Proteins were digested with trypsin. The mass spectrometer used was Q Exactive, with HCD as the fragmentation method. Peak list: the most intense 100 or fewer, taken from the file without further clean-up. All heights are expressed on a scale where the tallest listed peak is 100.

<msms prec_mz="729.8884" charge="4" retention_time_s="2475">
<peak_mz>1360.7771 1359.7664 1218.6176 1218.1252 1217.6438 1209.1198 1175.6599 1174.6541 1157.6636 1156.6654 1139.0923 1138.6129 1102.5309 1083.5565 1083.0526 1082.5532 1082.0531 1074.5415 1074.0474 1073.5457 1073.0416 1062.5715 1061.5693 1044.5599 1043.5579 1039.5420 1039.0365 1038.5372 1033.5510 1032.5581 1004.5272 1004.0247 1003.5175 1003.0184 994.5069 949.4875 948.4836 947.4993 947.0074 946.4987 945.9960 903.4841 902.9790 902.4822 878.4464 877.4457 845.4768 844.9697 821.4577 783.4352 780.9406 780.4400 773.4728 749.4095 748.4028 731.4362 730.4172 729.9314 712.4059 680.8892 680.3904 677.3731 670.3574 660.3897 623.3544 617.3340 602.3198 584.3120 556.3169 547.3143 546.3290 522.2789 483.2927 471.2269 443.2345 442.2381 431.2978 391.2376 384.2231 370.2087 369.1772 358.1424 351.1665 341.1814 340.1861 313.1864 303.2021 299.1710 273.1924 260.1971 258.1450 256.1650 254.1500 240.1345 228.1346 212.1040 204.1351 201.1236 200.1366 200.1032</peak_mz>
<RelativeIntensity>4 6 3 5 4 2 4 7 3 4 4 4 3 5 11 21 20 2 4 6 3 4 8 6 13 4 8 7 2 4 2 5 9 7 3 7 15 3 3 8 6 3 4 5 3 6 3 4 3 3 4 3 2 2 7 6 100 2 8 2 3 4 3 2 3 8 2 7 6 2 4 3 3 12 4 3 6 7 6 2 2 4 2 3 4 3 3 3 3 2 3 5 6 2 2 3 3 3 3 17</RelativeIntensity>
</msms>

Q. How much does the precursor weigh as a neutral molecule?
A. Neutral mass = 4 × (m/z − 1.00728) = 2915.524 Da.

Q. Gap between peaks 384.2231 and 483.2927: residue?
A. For a gap of 99.0696, the match is valine (V), with residue mass 99.0684.

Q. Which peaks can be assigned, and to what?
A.
  204.14 y2 +GK
  303.20 y3 +V
  431.30 y4 +K
  546.33 y5 +D
  677.37 y6 +M
  748.40 y7 +A
  877.45 y8 +E
  948.48 y9 +A
  1061.57 y10 +I
  1174.65 y11 +L
  1359.77 y13 +GK
  680.39 y13^2+
  780.44 y15^2+ +TV
  844.97 y16^2+ +E
  902.48 y17^2+ +D
  946.00 y18^2+ +S
  1003.02 y19^2+ +N
  1038.54 y20^2+ +A
  1082.05 y21^2+ +S
  1217.64 y24^2+ +GTI
  256.17 b3 +AIA
  384.22 b4 +Q
  483.29 b5 +V
  1043.56 y10-18
  522.28 y10-18^2+
  994.51 y19-17^2+
  1073.04 y21-18^2+
  1073.55 y21-17^2+
  1209.12 y24-17^2+
  623.35 b7-18
  200.10 internal-AQ
  201.12 internal-IS
  228.13 internal-QV
  240.13 internal-VGT-18
  258.15 internal-VGT
  299.17 internal-AQV
  313.19 internal-IAQ
  680.89 y13^2+ 13C
  749.41 y7 13C
  780.94 y15^2+ 13C
  845.48 y16^2+ 13C
  878.45 y8 13C
  902.98 y17^2+ 13C
  903.48 y17^2+ 13C2
  946.50 y18^2+ 13C
  947.01 y18^2+ 13C2
  949.49 y9 13C
  1003.52 y19^2+ 13C
  1004.02 y19^2+ 13C2
  1004.53 y19^2+ 13C3
  1039.04 y20^2+ 13C
  1039.54 y20^2+ 13C2
  1044.56 y10-18 13C
  1062.57 y10 13C
  1074.05 y21-17^2+ 13C
  1074.54 y21-17^2+ 13C2
  1082.55 y21^2+ 13C
  1083.05 y21^2+ 13C2
  1083.56 y21^2+ 13C3
  1175.66 y11 13C
  1360.78 y13 13C

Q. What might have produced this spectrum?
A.
* AIAQVGTISANSDETVGKLIAEAMDKVGK | high

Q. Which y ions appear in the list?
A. y2, y3, y4, y5, y6, y7, y8, y9, y10, y11, y13, y15, y16, y17, y18, y19, y20, y21 and y24.